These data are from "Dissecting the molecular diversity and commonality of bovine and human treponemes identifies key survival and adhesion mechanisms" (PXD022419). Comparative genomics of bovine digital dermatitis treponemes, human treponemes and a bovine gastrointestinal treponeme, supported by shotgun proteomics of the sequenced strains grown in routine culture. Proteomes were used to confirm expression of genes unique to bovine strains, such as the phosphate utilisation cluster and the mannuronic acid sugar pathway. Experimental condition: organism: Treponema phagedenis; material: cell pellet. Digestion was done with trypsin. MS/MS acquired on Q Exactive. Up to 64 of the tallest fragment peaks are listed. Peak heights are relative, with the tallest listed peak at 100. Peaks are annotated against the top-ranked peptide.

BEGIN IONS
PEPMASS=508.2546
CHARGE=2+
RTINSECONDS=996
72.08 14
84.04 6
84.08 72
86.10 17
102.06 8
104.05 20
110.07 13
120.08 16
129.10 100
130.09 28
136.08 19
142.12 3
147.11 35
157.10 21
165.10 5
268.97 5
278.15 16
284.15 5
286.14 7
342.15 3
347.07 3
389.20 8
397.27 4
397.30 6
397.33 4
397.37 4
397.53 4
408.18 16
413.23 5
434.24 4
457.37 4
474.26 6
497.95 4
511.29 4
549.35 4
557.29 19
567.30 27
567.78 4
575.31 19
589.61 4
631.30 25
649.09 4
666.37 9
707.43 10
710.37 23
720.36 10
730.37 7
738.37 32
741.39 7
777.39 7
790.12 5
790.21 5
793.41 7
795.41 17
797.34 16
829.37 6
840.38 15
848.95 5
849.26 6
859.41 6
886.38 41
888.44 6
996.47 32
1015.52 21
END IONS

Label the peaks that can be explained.
129.10 -> a2 | 567.30 -> y5-64 | 631.30 -> y5 | 157.10 -> b2 | 104.05 -> immonium M | 795.41 -> y7-64 | 72.08 -> immonium V | 110.07 -> immonium H | 666.37 -> y6-64 | 102.06 -> immonium E | 730.37 -> y6 | 286.14 -> b3 | 777.39 -> b8-64 | 84.04 -> immonium E-18 | 859.41 -> y7 | 413.23 -> y3

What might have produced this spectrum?
GVEVAM[Oxidation]THR (confidence 0.95)